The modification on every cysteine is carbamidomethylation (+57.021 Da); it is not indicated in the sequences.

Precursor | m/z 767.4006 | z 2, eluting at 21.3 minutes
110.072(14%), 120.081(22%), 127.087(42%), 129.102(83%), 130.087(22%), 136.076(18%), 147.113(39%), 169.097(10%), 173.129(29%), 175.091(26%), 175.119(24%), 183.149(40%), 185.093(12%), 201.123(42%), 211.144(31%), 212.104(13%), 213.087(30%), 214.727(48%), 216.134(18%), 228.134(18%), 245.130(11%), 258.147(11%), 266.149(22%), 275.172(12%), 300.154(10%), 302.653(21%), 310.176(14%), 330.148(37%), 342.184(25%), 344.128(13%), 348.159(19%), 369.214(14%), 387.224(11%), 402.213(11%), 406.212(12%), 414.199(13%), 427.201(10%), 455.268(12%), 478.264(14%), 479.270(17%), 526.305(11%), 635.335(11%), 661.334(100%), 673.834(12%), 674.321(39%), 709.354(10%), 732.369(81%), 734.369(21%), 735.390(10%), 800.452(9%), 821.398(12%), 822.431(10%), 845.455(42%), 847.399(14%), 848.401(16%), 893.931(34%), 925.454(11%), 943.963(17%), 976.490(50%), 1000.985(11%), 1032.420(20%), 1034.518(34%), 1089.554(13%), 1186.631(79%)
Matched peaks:
129.102  y1-H2O+
130.087  y1-NH3+
147.113  y1+
173.129  a2+
201.123  b2+
258.147  y2-NH3+
275.172  y2+
330.148  b3-H2O+
342.184  internal-PIM
348.159  b3+
369.214  internal-IAPS
406.212  y3+
427.201  b4-H2O+
455.268  internal-PIMI
526.305  internal-PIMIA
661.334  y6+
732.369  y7+
845.455  y8+
976.490  y9+
1186.631  y11+
Suggested sequence: LSM[Oxidation]PIMIAPSAMQK (0.99)
PTMs: oxidation on M3 | Molecular formula: C66H116N16O19S3 | Error: +6.6 ppm | Matched intensity: 47% | Source protein: (S)-2-hydroxy-acid oxidase (LOC100835569, A0A0Q3LDI0) | Position in protein: 104-117 | Species: Brachypodium distachyon

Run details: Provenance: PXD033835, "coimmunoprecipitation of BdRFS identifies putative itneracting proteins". The sample was obtained from Brachypodium distachyon. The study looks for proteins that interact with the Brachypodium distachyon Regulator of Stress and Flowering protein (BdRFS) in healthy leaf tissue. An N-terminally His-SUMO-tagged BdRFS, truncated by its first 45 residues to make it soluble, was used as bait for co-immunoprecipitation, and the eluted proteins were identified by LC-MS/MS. Experimental condition: material: leaf; health: healthy; extract: co-immunoprecipitation eluate, in-gel trypsin digest. The digestion used trypsin. The mass spectrometer used was Q Exactive HF, with HCD as the fragmentation method.